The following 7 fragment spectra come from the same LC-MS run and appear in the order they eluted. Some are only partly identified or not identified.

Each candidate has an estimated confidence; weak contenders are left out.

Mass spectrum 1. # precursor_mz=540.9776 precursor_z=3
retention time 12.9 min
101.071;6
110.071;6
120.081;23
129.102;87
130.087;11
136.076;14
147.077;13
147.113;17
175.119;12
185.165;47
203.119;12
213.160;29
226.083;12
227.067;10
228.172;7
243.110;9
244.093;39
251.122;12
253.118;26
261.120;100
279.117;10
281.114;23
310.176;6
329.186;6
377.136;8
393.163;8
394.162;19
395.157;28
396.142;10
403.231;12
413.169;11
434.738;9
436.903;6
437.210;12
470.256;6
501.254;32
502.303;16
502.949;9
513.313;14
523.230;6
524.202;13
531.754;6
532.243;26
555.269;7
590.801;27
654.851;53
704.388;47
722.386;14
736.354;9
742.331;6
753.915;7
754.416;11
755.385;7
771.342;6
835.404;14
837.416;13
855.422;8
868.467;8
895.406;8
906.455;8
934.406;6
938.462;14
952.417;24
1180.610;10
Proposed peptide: IVVKGGKTDGYVVER picked at isotope +1 (high)
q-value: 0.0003
Source protein: Digeranylgeranylglycerophospholipid reductase (MMP0388, Q6M083)
Fragment ions: {"175.119": "y1 +R", "403.231": "y3 +VE", "502.303": "y4 +V", "722.386": "y6 +GY", "837.416": "y7 +D", "938.462": "y8 +T", "1180.610": "y11 +GGK", "590.801": "y11++", "654.851": "y12++ +K", "436.903": "y12+++", "704.388": "y13++ +V", "753.915": "y14++ +V", "502.949": "y14+++", "213.160": "b2 +IV", "185.165": "a2", "136.076": "immonium Y", "754.416": "y14++ isotope"}

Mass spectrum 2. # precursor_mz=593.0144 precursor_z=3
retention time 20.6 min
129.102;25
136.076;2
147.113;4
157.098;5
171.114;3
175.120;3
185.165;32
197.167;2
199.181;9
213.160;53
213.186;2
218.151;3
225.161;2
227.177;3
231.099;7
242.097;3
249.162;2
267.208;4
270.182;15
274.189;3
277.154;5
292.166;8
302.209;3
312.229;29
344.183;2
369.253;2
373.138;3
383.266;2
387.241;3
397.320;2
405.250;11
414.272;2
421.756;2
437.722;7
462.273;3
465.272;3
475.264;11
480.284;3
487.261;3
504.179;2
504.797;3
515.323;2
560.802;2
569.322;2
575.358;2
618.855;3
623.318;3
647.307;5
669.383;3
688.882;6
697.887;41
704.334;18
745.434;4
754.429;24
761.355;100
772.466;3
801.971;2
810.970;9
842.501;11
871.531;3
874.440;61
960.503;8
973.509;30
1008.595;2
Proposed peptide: GVLLGTVEHVKETPVAK (high)
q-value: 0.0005
Source protein: Diaminopimelate decarboxylase (lysA, Q6LXZ3)
Fragment ions: {"147.113": "y1 +K", "218.151": "y2 +A", "414.272": "y4 +PV", "515.323": "y5 +T", "772.466": "y7 +KE", "871.531": "y8 +V", "1008.595": "y9 +H", "504.797": "y9++", "569.322": "y10++ +E", "618.855": "y11++ +V", "669.383": "y12++ +T", "697.887": "y13++ +G", "754.429": "y14++ +L", "810.970": "y15++ +L", "157.098": "b2 +GV", "270.182": "b3 +L", "383.266": "b4 +L", "249.162": "y5-H2O++", "560.802": "y10-NH3++", "688.882": "y13-H2O++", "745.434": "y14-H2O++", "801.971": "y15-H2O++", "129.102": "a2"}

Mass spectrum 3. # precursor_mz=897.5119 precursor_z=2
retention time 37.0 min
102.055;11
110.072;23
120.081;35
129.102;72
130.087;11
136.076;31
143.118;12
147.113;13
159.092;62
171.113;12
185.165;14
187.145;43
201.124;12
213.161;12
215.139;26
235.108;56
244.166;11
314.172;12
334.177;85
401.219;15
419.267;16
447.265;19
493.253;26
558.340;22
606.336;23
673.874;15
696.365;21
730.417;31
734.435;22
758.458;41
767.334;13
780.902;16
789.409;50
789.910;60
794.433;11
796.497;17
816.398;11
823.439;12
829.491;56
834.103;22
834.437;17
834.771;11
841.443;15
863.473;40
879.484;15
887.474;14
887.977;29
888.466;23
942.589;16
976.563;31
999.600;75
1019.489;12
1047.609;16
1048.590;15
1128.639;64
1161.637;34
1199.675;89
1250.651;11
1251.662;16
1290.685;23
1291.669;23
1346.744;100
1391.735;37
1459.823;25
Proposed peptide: YAVIFAEGLASITGRPK picked at isotope +1 (high)
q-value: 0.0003
Source protein: Type 2 DNA topoisomerase 6 subunit B (top6B, Q6LYK2)
Fragment ions: {"147.113": "y1 +K", "244.166": "y2 +P", "558.340": "y5 +TGR", "758.458": "y7 +SI", "829.491": "y8 +A", "999.600": "y10 +GL", "1128.639": "y11 +E", "1199.675": "y12 +A", "1346.744": "y13 +F", "673.874": "y13++", "1459.823": "y14 +I", "730.417": "y14++", "235.108": "b2 +YA", "334.177": "b3 +V", "447.265": "b4 +I", "129.102": "y1-H2O", "130.087": "y1-NH3", "419.267": "a4", "143.118": "int AV-CO", "171.113": "int AV", "185.165": "int VI-CO", "187.145": "int IT-CO", "201.124": "int SI", "213.161": "int VI", "215.139": "int IT", "102.055": "immonium E", "120.081": "immonium F", "136.076": "immonium Y"}

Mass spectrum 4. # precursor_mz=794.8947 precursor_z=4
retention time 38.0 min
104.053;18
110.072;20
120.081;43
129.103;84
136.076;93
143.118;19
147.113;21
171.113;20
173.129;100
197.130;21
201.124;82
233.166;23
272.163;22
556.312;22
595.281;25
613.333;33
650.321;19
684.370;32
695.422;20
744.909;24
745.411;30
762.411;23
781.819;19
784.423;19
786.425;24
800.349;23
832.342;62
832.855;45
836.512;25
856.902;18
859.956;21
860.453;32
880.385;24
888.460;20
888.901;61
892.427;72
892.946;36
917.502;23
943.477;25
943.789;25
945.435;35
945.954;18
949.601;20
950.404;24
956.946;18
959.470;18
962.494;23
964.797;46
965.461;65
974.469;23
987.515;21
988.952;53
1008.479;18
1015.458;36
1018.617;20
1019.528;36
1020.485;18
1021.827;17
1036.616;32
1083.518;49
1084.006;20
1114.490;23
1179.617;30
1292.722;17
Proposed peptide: LGLPIRDALSYSLLTM[+15.9949]DYEKDDYNTPR picked at isotope +1 (high)
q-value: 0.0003
Source protein: IMP cyclohydrolase (purO, Q6LXN9)
Fragment ions: {"650.321": "y5", "880.385": "y7 +DD", "1008.479": "y8 +K", "781.819": "y12++", "832.342": "y13++ +T", "888.901": "y14++ +L", "945.435": "y15++ +L", "988.952": "y16++ +S", "964.797": "y24+++", "171.113": "b2 +LG", "836.512": "b8", "949.601": "b9 +L", "1036.616": "b10 +S", "800.349": "y13-CH4SO++", "956.946": "y16-CH4SO++", "1018.617": "b10-H2O", "143.118": "a2", "272.163": "int ALS", "104.053": "immonium M", "136.076": "immonium Y"}

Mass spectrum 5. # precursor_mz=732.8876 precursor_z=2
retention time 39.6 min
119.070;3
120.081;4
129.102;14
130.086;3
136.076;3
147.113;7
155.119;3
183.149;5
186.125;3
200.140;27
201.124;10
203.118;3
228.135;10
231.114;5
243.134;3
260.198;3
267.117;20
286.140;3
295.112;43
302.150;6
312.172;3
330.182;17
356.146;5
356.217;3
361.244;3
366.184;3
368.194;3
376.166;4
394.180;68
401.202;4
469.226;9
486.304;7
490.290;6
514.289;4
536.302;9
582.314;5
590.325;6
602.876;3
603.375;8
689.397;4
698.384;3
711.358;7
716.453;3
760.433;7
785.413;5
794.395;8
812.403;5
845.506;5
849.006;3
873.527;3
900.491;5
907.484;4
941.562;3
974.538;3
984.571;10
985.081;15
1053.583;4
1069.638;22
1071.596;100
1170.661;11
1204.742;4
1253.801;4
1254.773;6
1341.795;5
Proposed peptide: MYVPEEIIETIK (medium); M[+15.9949]FVPEEIIETIK (very low)
More than one peptide fits the precursor and some of the fragments.
Fragment ions for the first candidate: {"147.113": "y1 +K", "260.198": "y2 +I", "361.244": "y3 +T", "490.290": "y4 +E", "603.375": "y5 +I", "716.453": "y6 +I", "845.506": "y7 +E", "974.538": "y8 +E", "1071.596": "y9 +P", "536.302": "y9++", "1170.661": "y10 +V", "295.112": "b2 +MY", "394.180": "b3 +V", "129.102": "y1-H2O", "130.086": "y1-NH3", "1053.583": "y9-H2O", "376.166": "b3-H2O", "267.117": "a2", "366.184": "a3", "243.134": "int EI", "356.146": "int PEE", "356.217": "int EII", "582.314": "int PEEII", "711.358": "int PEEIIE", "136.076": "immonium Y"}

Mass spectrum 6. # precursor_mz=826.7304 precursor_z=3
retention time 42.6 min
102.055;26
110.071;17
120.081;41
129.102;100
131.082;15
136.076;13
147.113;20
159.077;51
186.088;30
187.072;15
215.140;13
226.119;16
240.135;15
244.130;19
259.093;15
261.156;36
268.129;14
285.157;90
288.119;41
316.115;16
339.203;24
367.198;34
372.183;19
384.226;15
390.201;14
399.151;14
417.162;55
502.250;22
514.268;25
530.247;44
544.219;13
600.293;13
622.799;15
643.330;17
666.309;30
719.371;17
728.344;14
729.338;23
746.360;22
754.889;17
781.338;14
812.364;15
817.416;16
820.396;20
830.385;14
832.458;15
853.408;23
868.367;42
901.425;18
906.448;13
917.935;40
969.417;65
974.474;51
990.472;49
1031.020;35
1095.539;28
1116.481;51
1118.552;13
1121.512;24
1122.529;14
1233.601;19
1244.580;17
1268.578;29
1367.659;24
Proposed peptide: TGEELIEKFADKFTSDFEENK picked at isotope +1 (high)
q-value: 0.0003
Source protein: Small ribosomal subunit protein eS17 (rps17e, Q6LZP7)
Fragment ions: {"147.113": "y1 +K", "261.156": "y2 +N", "131.082": "y2++", "390.201": "y3 +E", "666.309": "y5 +FE", "781.338": "y6 +D", "868.367": "y7 +S", "969.417": "y8 +T", "1116.481": "y9 +F", "1244.580": "y10 +K", "622.799": "y10++", "853.408": "y14++", "917.935": "y15++ +E", "974.474": "y16++ +I", "1031.020": "y17++ +L", "1095.539": "y18++ +E", "159.077": "b2 +TG", "288.119": "b3 +E", "417.162": "b4 +E", "530.247": "b5 +L", "643.330": "b6 +I", "1233.601": "b11", "754.889": "b13++ +KF", "906.448": "b16++ +TSD", "129.102": "y1-H2O", "244.130": "y2-NH3", "372.183": "y3-H2O", "399.151": "b4-H2O", "502.250": "a5", "820.396": "p-H2O+++", "187.072": "int GE", "259.093": "int EE", "316.115": "int GEE", "102.055": "immonium E", "120.081": "immonium F"}

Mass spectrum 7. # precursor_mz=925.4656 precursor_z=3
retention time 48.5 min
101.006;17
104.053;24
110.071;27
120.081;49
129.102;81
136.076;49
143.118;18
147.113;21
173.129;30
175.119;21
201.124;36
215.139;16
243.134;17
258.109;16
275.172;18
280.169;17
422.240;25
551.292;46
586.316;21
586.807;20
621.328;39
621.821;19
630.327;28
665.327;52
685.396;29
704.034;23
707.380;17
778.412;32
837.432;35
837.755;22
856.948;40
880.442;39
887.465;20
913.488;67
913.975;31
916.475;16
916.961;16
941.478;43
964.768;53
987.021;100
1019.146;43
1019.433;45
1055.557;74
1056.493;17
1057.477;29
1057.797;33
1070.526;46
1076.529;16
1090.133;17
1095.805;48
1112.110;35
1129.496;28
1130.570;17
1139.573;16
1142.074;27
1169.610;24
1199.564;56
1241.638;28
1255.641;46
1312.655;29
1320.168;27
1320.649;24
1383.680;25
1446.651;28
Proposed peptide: TGADKIVTTVDASMAIEEYLNEFGAK picked at isotope +1 (high)
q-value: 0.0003
Source protein: Phosphoglucosamine mutase (glmM, Q6LYB4)
Fragment ions: {"147.113": "y1 +K", "275.172": "y3 +GA", "422.240": "y4 +F", "551.292": "y5 +E", "665.327": "y6 +N", "778.412": "y7 +L", "941.478": "y8 +Y", "1070.526": "y9 +E", "1199.564": "y10 +E", "1312.655": "y11 +I", "1383.680": "y12 +A", "586.316": "b6", "685.396": "b7 +V", "586.807": "b12++", "630.327": "b13++ +S", "916.961": "b18++", "129.102": "y1-H2O", "201.124": "y2-NH3", "1142.074": "y21-H2O++", "1241.638": "b13-H2O", "621.328": "b13-H2O++", "621.821": "b13-NH3++", "104.053": "immonium M", "120.081": "immonium F", "136.076": "immonium Y"}

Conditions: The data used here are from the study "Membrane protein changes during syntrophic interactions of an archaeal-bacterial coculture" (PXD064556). Organisms in this study: Nitratidesulfovibrio vulgaris str. Hildenborough and Methanococcus maripaludis S2. Conditions of this sample: treatment: monoculture; material: whole cells; medium: CCMA medium, anaerobic, 37 °C; time: stationary phase. Digested with trypsin. Which instrument and fragmentation? Orbitrap Exploris 480 and HCD.